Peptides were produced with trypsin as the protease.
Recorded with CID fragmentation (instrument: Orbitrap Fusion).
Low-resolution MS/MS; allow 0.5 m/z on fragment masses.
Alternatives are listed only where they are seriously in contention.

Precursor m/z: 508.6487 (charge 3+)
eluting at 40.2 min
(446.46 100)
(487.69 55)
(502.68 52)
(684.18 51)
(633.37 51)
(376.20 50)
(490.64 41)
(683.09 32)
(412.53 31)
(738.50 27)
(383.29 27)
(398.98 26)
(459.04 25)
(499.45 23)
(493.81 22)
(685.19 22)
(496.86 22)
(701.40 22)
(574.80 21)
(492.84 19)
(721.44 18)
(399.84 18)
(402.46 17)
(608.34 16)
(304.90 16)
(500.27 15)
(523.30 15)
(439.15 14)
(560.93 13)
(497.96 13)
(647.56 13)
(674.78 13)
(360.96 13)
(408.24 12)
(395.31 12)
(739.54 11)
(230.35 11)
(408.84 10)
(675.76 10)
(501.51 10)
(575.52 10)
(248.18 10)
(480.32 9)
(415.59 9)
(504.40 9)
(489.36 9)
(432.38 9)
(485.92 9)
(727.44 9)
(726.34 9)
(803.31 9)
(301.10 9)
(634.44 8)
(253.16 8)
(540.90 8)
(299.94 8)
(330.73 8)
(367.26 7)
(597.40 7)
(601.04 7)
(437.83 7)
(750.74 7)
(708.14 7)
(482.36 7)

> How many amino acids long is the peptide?
8 residues in total.

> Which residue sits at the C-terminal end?
Residue: lysine (K).

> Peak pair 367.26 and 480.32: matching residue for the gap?
A residue mass of 113.08, that of leucine or isoleucine (L/I), matches the observed gap of 113.06.

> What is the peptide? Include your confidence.
(tmt)-HLQLK(ac)EQK(tmt) - 0.99

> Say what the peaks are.
304.90: b3++, 367.26: b1, 376.20: y1, 402.46: y4++, 446.46: b5++, 459.04: y5++, 480.32: b2, 502.68: prec-H2O+++, 504.40: y2, 574.80: b7++, 608.34: b3, 633.37: y3, 634.44: y3 isotope, 721.44: b4

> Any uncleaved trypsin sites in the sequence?
None were missed.